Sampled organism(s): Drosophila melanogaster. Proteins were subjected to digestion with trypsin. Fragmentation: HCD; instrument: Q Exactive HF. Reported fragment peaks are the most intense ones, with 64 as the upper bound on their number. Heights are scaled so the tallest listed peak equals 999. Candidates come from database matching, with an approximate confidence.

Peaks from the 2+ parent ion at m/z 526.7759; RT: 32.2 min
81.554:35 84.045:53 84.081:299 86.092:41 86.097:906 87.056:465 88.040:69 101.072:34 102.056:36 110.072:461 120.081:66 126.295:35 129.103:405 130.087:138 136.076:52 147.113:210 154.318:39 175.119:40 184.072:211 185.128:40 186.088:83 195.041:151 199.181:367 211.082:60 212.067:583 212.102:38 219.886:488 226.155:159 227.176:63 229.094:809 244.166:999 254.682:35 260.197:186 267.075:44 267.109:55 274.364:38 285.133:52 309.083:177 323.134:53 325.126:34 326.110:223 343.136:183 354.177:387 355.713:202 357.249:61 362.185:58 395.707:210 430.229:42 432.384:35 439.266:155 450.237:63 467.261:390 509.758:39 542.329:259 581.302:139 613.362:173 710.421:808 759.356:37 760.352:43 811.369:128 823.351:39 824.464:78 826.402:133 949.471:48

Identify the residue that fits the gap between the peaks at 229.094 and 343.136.
With a residue mass of 114.043, asparagine (N) matches the gap of 114.042.

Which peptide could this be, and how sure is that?
NNNPAGQIPK (0.99)

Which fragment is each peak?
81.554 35 unassigned
84.045 53 Imm-Q-NH3
84.081 299 Imm-K-NH3
86.092 41 unassigned
86.097 906 Imm-L/I
87.056 465 a1
88.040 69 unassigned
101.072 34 Imm-Q
102.056 36 unassigned
110.072 461 unassigned
120.081 66 unassigned
126.295 35 unassigned
129.103 405 y1-H2O
130.087 138 y1-NH3
136.076 52 unassigned
147.113 210 y1
154.318 39 unassigned
175.119 40 unassigned
184.072 211 unassigned
185.128 40 unassigned
186.088 83 int GQ
195.041 151 unassigned
199.181 367 unassigned
211.082 60 b2-H2O
212.067 583 b2-NH3
212.102 38 int NP
219.886 488 unassigned
226.155 159 y2-H2O
227.176 63 unassigned
229.094 809 b2
244.166 999 y2
254.682 35 unassigned
260.197 186 unassigned
267.075 44 unassigned
267.109 55 unassigned
274.364 38 unassigned
285.133 52 unassigned
309.083 177 unassigned
323.134 53 unassigned
325.126 34 b3-H2O
326.110 223 b3-NH3
343.136 183 b3
354.177 387 int PAGQ
355.713 202 y7(2+)
357.249 61 y3
362.185 58 unassigned
395.707 210 unassigned
430.229 42 unassigned
432.384 35 unassigned
439.266 155 unassigned
450.237 63 unassigned
467.261 390 int PAGQI
509.758 39 unassigned
542.329 259 y5
581.302 139 unassigned
613.362 173 y6
710.421 808 y7
759.356 37 unassigned
760.352 43 unassigned
811.369 128 unassigned
823.351 39 unassigned
824.464 78 y8
826.402 133 unassigned
949.471 48 unassigned

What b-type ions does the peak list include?
b2 and b3.